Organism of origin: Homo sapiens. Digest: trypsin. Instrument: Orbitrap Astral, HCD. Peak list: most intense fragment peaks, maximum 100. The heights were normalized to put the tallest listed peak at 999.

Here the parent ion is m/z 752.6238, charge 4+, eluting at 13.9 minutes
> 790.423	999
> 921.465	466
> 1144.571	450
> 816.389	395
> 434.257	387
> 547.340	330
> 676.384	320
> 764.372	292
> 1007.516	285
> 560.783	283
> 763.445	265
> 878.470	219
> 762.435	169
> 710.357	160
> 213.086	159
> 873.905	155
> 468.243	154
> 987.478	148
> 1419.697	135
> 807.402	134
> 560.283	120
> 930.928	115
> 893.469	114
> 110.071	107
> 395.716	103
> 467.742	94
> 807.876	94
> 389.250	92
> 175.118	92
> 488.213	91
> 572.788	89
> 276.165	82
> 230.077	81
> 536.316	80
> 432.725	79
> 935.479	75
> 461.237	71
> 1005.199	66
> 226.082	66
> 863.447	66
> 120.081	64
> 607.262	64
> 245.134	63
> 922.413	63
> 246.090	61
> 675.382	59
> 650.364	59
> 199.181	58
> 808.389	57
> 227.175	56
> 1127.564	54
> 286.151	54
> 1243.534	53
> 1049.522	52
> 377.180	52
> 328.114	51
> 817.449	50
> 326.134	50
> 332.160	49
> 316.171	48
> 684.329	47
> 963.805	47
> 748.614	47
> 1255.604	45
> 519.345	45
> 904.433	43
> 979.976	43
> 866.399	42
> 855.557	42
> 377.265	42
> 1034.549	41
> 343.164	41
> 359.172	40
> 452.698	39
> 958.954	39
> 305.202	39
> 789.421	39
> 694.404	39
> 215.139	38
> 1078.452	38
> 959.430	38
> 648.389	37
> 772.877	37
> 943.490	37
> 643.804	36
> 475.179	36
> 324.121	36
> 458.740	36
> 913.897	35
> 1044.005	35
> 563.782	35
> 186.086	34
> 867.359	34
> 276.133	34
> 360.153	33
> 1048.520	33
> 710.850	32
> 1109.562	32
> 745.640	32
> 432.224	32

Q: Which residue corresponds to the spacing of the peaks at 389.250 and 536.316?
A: A difference of 147.066 is observed; it matches phenylalanine (F), residue mass 147.068.

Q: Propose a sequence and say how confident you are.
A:
- [+304.2071]-EIENMILNDPDFQHEDLNFLTR	near certain, 99%

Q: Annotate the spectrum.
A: b4 at 790.42, b5 at 921.47, y9 at 1144.57, y13^2 at 816.39, b1 at 434.26, b2 at 547.34, b3 at 676.38, y8 at 1007.52, y6 at 763.45, y7 at 878.47, a4 at 762.44, y11^2 at 710.36, internal DP at 213.09, y14^2 at 873.91, y16^2 at 987.48, y11 at 1419.70, y15^2 at 930.93, a5 at 893.47, imm. H at 110.07, y13-17^2 at 807.88, y3 at 389.25, y1 at 175.12, internal IENM at 488.21, y9^2 at 572.79, y2 at 276.17, internal ND at 230.08, y4 at 536.32, imm. F at 120.08, internal MI at 245.13, y15-17^2 at 922.41, internal NM at 246.09, y5 at 650.36, internal IL-28 at 199.18, internal IL at 227.18, internal DPD at 328.11, y10-17 at 1255.60, a2 at 519.35, b5-17 at 904.43, b6 at 1034.55, internal NMI at 359.17, internal LT at 215.14, a3 at 648.39, internal DPDF at 475.18, y17^2 at 1044.01, y9-18^2 at 563.78, internal FQ at 276.13, internal PDF at 360.15

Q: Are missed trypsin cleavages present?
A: No site was missed.